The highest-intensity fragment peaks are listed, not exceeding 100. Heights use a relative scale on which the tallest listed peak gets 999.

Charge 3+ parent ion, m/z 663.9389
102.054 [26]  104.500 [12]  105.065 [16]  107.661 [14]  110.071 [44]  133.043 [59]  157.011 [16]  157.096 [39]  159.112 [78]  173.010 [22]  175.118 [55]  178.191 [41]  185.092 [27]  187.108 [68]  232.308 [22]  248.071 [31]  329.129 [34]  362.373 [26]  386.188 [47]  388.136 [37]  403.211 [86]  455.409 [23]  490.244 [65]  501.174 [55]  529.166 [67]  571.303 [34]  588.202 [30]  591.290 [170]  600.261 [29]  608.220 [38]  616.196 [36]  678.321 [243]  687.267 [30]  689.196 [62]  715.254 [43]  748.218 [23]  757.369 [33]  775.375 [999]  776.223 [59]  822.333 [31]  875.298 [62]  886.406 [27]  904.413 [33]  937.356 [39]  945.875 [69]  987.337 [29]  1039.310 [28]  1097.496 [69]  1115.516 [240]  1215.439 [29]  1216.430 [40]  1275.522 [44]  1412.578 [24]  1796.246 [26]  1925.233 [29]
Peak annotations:
- 175.12: y1
- 403.21: y3
- 490.24: y4
- 591.29: y5
- 678.32: y6
- 775.38: y7
- 904.41: y8
- 1115.52: y10
- 1275.52: y11
- 1412.58: y12
- 822.33: y14²⁺
- 945.88: y16²⁺
- 187.11: b2
- 715.25: b6
- 875.30: b7
- 1215.44: b10
- 608.22: b10²⁺
- 386.19: y3-NH3
- 757.37: y7-H2O
- 886.41: y8-H2O
- 1097.50: y10-H2O
- 937.36: y16-NH3²⁺
- 329.13: b3-H2O
- 159.11: a2
- 687.27: a6
- 157.10: int. PS-CO
- 185.09: int. PS
- 248.07: int. SC[+57.0215]
- 501.17: int. C[+57.0215]PNE
- 529.17: int. C[+57.0215]C[+57.0215]AH
- 102.05: immonium E
- 110.07: immonium H
- 133.04: immonium C(cam)
Sequence: VSC[+57.0215]C[+57.0215]AHC[+57.0215]PNEPSTSPMR
Reliability: very strong, 99%
PTMs: carbamidomethylation on C3, carbamidomethylation on C4 and carbamidomethylation on C7 | Molecular formula: C77H124N26O28S4 | Theoretical neutral mass: 1988.7961 Da | Precursor error: -0.6 ppm | Cleavages seen: 13 of 16 | Precursor neutral mass: 1988.795 Da

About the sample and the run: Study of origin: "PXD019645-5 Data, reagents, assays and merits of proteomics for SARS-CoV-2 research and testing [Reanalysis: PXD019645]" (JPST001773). Proteins were digested with trypsin. Acquisition was done on Orbitrap Fusion Lumos.